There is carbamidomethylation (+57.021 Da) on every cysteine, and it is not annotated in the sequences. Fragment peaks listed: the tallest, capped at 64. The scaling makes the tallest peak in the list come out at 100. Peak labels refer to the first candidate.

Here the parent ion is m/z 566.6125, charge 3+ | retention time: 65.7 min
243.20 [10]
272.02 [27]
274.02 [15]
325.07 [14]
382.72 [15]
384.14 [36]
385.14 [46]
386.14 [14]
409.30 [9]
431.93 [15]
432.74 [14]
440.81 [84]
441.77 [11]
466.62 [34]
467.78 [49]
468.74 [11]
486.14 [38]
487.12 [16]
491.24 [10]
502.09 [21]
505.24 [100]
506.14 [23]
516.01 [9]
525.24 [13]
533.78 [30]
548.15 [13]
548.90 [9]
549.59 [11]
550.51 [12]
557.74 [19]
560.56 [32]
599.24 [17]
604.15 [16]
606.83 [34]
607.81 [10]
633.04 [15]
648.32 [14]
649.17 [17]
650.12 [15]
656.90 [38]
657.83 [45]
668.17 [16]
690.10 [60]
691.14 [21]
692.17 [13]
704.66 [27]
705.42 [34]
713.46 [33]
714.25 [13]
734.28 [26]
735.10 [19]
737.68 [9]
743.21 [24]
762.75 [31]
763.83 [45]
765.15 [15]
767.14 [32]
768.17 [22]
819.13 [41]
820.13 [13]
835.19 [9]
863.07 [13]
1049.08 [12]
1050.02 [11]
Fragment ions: y8²⁺ or b8²⁺ at 467.78; y3 at 385.14; y4 at 486.14; b10²⁺ at 606.83; precursor-H2O³⁺ at 560.56; b13²⁺ at 762.75; y2 at 272.02; y12²⁺ at 743.21; y5 at 649.17; b5 at 604.15; y4 iso1 at 487.12; y6²⁺ or b6²⁺ at 382.72; y3 iso1 at 386.14; b11-H2O²⁺ at 648.32; y9²⁺ at 548.15; b9²⁺ at 525.24; y7 at 835.19
Assignment: IVEDFCVADYTLPR (prob. 0.99)
Precursor error: +1.5 ppm; Matched intensity: 27%; Backbone bonds with an ion: 8 of 13; Order not shown by the fragments: I1-V2, E3-F5, C6-V7, A8-D9

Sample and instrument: Digestion was done with trypsin. These are CID spectra. Expect fragment mass errors of up to 0.5 m/z.